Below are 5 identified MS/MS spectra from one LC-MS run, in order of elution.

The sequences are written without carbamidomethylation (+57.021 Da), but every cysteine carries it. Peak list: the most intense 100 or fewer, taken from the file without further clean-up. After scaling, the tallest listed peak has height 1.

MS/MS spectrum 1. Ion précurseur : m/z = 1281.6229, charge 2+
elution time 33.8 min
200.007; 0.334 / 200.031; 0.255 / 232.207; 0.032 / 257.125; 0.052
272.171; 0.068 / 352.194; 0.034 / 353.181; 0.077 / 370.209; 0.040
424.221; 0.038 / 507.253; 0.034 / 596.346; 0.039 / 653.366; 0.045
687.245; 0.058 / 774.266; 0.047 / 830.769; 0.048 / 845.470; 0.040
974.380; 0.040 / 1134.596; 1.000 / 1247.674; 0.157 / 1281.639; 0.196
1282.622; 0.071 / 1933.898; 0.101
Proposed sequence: QQIATSPEDTEDIPAGQQGPQVPR
Match confidence: 0.90
Peak labels:
y11: 1134.596
y12: 1247.674
y18: 1933.898
b3-NH3: 353.181
y2: 272.171
internal PEDTED: 687.245
b2: 257.125
y6: 653.366
b3: 370.209
y5: 596.346
b4-NH3: 424.221
b3-H2O: 352.194

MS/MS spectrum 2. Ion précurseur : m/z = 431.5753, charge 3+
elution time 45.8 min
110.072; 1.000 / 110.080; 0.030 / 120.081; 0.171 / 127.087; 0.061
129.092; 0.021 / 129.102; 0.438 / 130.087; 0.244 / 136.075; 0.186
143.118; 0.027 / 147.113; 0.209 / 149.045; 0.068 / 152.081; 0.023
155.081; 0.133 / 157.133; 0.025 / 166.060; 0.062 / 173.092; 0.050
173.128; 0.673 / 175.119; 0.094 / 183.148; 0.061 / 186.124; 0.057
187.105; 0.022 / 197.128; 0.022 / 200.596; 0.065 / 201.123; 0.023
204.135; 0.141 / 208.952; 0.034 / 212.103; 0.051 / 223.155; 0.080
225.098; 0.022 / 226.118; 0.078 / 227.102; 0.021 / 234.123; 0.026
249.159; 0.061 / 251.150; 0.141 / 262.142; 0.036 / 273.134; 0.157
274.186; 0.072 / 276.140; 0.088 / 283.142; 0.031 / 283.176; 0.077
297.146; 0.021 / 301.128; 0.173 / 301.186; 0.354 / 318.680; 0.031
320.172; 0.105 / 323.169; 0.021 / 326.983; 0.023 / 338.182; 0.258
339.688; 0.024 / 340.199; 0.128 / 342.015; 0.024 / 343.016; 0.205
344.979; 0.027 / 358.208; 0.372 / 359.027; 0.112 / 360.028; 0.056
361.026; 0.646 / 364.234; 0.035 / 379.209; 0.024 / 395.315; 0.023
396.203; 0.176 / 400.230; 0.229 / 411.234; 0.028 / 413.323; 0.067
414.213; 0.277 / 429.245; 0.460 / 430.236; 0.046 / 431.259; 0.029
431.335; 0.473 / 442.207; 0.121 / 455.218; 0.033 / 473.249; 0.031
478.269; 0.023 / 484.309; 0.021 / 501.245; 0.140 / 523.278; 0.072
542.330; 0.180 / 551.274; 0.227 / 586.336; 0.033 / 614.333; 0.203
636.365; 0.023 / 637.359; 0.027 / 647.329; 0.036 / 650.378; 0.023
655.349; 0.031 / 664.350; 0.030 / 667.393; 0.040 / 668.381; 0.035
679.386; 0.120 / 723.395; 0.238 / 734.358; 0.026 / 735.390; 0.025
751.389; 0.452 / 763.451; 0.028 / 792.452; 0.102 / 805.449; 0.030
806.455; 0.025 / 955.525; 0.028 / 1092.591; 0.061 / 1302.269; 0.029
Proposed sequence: SLHYLHIAGPGK
Match confidence: 0.99
Peak labels:
immonium H: 110.072
a2: 173.128
y5: 429.245
b6: 751.389
y1-H2O: 129.102
y4: 358.208
y3: 301.186
internal LHY: 414.213
b3: 338.182
y1-NH3: 130.087
a6: 723.395
internal HYLH: 551.274
y1: 147.113
b5: 614.333
immonium Y: 136.075
y6: 542.330
internal HY: 301.128
internal HY-CO: 273.134
internal LH: 251.150
y2: 204.135
b4: 501.245
internal GP: 155.081
y7++: 340.199
y7: 679.386
b3-H2O: 320.172
internal LH-CO: 223.155
internal AGP: 226.118
y3-H2O: 283.176
internal GP-CO: 127.087
y10: 1092.591
y2-H2O: 186.124
internal GPG: 212.103
internal LHI: 364.234
a5: 586.336
a4: 473.249
internal AGPG: 283.142
y9: 955.525
internal HIAG: 379.209
b2: 201.123
y9++: 478.269
y2-NH3: 187.105

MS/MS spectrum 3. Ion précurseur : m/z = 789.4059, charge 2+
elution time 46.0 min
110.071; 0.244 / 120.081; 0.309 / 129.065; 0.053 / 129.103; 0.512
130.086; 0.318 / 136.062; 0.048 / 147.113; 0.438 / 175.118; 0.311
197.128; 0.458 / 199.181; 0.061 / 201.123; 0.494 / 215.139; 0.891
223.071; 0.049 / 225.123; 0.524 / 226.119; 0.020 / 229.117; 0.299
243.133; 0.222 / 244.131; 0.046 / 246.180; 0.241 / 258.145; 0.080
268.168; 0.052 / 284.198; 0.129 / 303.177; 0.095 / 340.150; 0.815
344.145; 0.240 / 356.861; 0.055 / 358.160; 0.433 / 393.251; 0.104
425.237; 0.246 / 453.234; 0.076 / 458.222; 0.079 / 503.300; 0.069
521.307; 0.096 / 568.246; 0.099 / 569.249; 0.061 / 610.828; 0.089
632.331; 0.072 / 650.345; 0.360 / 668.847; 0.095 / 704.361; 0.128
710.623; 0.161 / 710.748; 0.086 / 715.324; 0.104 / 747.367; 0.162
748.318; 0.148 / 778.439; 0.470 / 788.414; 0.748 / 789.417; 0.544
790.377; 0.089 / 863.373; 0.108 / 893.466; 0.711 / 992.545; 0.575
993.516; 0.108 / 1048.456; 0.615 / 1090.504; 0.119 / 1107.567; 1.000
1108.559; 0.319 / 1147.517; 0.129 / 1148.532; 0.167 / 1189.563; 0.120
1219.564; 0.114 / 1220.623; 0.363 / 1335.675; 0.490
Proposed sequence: ELDIDVDKEQFVK
Match confidence: 0.99
Peak labels:
y9: 1107.567
a2: 215.139
b3-H2O: 340.150
y7: 893.466
y8: 992.545
b2-H2O: 225.123
y1-H2O: 129.103
internal LD-CO: 201.123
y11: 1335.675
y6: 778.439
y1: 147.113
b3: 358.160
y5: 650.345
y1-NH3: 130.086
immonium F: 120.081
internal LD: 229.117
y2: 246.180
internal DID: 344.145
b2: 243.133
y3: 393.251
y4: 521.307
y10++: 610.828
internal KE: 258.145
internal DVDK: 458.222
b4-H2O: 453.234
y5-H2O: 632.331
y4-H2O: 503.300
internal DK: 244.131

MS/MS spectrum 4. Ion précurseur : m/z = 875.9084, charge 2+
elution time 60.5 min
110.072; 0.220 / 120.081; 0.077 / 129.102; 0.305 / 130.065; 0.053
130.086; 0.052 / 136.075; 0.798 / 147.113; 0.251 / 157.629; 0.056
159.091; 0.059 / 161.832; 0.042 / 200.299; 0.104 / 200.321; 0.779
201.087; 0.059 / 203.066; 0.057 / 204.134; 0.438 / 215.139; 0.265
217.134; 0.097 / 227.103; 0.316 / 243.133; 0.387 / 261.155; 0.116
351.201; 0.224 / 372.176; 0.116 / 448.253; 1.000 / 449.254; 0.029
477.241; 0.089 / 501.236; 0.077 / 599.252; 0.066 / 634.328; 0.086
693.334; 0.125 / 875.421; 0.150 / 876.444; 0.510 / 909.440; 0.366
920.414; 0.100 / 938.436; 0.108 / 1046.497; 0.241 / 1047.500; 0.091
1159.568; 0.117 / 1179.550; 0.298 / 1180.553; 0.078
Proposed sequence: SDYPELHSTSWPFGK
Match confidence: 0.99
Peak labels:
y4: 448.253
immonium Y: 136.075
y2: 204.134
internal EL: 243.133
y8: 909.440
internal PE: 227.103
y1-H2O: 129.102
internal EL-CO: 215.139
y1: 147.113
y9: 1046.497
y3: 351.201
immonium H: 110.072
y12++: 693.334
y10: 1159.568
y9 13C: 1047.500
internal PELH: 477.241
y5: 634.328
immonium F: 120.081
immonium W: 159.091
b2: 203.066
y1-NH3: 130.086
y4 13C: 449.254

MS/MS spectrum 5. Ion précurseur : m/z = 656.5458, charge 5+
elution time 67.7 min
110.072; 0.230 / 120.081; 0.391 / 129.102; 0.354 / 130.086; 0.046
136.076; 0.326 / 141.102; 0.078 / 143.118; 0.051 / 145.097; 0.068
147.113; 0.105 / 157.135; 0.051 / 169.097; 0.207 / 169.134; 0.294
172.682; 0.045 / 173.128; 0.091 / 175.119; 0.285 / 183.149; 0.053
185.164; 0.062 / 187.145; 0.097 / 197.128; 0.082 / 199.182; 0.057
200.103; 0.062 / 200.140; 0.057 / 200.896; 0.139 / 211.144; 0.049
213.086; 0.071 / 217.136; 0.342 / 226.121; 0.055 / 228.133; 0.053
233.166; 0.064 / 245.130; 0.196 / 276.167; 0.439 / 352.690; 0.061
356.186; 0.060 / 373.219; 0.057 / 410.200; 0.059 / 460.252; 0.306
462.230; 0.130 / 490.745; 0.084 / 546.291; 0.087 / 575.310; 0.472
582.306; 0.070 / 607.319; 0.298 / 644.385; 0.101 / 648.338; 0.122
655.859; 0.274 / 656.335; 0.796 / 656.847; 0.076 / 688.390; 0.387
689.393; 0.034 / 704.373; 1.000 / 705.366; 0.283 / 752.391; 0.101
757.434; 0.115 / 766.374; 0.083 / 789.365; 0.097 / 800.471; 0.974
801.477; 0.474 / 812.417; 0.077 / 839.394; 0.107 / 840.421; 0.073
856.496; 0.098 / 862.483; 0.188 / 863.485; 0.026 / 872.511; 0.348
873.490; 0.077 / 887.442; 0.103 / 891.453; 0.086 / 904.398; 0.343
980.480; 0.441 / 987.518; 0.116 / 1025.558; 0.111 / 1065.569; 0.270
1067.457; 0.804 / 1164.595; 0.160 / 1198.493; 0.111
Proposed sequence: APASTISAALAHAPLSPPLSNHASSPQPFSPTR
Match confidence: 0.90
Peak labels:
y6: 704.373
y2: 276.167
immonium F: 120.081
y4: 460.252
y5: 607.319
y1: 175.119
immonium H: 110.072
b2: 169.097
b9-H2O: 752.391
b12++: 546.291
a2: 141.102
y6++: 352.690
b5-H2O: 410.200
y3: 373.219
Further peaks fit a co-eluting peptide: ISEITHANNIALIIADTR, 3+, precursor 655.70. Ions: y4 462.230, y5 575.310, y7 801.477, b9 980.480, b11 1164.595

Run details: Species sampled: Apis mellifera. Digested with trypsin. The measurements were made on Q Exactive.